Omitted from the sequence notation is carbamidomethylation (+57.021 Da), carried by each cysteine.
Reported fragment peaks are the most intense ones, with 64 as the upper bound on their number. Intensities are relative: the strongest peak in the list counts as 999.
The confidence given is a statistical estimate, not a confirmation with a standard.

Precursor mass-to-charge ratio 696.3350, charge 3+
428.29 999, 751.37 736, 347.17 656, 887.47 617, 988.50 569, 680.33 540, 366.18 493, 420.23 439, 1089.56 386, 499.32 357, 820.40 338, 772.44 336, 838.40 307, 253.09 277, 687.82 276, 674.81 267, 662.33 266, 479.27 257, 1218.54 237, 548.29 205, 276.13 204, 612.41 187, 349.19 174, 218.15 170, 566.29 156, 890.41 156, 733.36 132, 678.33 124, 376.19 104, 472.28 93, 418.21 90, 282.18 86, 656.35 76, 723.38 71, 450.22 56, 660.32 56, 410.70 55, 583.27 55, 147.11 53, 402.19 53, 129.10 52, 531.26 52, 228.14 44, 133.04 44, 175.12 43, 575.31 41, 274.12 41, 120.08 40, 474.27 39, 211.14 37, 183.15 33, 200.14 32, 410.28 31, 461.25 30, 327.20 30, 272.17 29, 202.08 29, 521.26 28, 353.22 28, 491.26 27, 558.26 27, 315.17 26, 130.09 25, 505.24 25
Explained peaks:
147.11 y1 +K
218.15 y2 +A
428.29 y4 +PL
499.32 y5 +A
612.41 y6 +L
772.44 y7 +C
887.47 y8 +N[+0.9840]
1089.56 y10 +TT
253.09 b2 +DH
366.18 b3 +I
479.27 b4 +I
566.29 b5 +S
680.33 b6 +N
751.37 b7 +A
376.19 b7++
838.40 b8 +S
129.10 y1-H2O
130.09 y1-NH3
200.14 y2-H2O
410.28 y4-H2O
461.25 b4-H2O
548.29 b5-H2O
662.33 b6-H2O
733.36 b7-H2O
820.40 b8-H2O
410.70 b8-H2O++
723.38 a7
183.15 internal-PL-CO
202.08 internal-SN
211.14 internal-PL
274.12 internal-CL
282.18 internal-LAP
315.17 internal-ISN
353.22 internal-APLA
133.04 imm C(cam)
First choice: DHIISNASCTTN[+0.9840]CLAPLAK
Est. probability: 0.99
Mods: deamidation on N12
Theoretical neutral mass: 2085.9823 Da
Matched intensity: 65%
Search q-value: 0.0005
Order not fixed by the main ion series: D1-H2, P16-L17

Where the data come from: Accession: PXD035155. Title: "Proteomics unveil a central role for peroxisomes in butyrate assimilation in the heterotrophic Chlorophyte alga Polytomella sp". Organism: Polytomella sp. SAG 198.80. Experimental condition: strain: SAG 198.80; material: cells; medium: HBP medium with butyrate (1 gC/L); time: exponential growth phase. Protease: trypsin. Note that the instrument was Q Exactive HF.